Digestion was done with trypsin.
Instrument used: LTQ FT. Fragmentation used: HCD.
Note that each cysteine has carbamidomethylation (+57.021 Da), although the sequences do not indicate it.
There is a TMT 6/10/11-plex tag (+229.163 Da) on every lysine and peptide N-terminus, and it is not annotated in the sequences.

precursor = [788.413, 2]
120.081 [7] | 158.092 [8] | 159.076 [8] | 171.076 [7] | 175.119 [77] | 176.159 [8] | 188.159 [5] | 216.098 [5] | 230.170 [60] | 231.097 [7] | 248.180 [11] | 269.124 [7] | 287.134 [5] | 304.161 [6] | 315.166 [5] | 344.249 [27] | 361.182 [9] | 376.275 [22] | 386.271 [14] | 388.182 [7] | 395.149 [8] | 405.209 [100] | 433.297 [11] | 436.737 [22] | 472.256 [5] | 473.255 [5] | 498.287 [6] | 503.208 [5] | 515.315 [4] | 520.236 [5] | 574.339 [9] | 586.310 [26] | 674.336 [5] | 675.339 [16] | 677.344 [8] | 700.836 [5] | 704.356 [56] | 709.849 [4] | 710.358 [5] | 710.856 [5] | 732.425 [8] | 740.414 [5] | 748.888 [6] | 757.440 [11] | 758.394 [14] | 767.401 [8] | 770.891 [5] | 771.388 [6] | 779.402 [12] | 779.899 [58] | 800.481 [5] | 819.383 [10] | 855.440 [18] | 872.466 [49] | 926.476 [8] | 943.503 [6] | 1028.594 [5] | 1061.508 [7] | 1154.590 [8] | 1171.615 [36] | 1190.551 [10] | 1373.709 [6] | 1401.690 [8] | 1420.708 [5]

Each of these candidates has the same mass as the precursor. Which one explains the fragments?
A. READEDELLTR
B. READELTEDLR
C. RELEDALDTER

C fits best. Matches among the b and y ions: 6 for A, 8 for B and 17 for C.

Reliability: very strong
Matched peaks: 175.12 [y1+], 304.16 [y2+], 405.21 [y3+], 520.24 [y4+], 704.36 [y6+], 819.38 [y7+], 1061.51 [y9+], 1190.55 [y10+], 386.27 [b1+], 515.32 [b2+], 757.44 [b4+], 872.47 [b5+], 436.74 [b5++], 943.50 [b6+], 472.26 [b6++], 1171.62 [b8+], 586.31 [b8++], 158.09 [y1-NH3+], 287.13 [y2-NH3+], 388.18 [y3-NH3+], 503.21 [y4-NH3+], 498.29 [b2-NH3+], 740.41 [b4-NH3+], 855.44 [b5-NH3+], 926.48 [b6-NH3+], 1154.59 [b8-NH3+], 779.40 [precursor-H2O++], 779.90 [precursor-NH3++], 231.10 [internal TE], 230.17 [tag ion]